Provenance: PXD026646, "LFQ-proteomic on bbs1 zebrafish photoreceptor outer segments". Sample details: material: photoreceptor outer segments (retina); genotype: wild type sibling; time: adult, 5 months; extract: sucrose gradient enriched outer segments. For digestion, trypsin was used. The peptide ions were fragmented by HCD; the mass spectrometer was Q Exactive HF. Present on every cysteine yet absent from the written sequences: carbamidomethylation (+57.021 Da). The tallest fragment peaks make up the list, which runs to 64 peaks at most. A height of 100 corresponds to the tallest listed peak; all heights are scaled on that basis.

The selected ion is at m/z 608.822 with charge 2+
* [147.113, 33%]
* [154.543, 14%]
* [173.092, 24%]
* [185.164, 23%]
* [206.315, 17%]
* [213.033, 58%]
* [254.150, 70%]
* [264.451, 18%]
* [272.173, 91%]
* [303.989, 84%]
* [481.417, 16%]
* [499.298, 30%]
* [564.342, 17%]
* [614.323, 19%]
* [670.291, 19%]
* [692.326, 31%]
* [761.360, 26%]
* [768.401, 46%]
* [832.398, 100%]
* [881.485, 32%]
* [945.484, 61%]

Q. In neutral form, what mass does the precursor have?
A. Taking the proton mass 1.00728 off the m/z and then multiplying by 2 gives 1215.629 Da.

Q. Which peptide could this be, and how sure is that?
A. ATVLAM(ox)DQVPR
Conf.: 99%

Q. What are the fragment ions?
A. 832.40 -> y7 | 272.17 -> y2 | 254.15 -> b3-H2O | 768.40 -> y7-CH4SO | 881.49 -> y8-CH4SO | 499.30 -> y4 | 761.36 -> y6 | 173.09 -> b2 | 614.32 -> y5

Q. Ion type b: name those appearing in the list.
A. b2.

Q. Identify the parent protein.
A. NAD(P) transhydrogenase, mitochondrial isoform X1 (nnt, A0AC58I8H8), residues 168 to 178.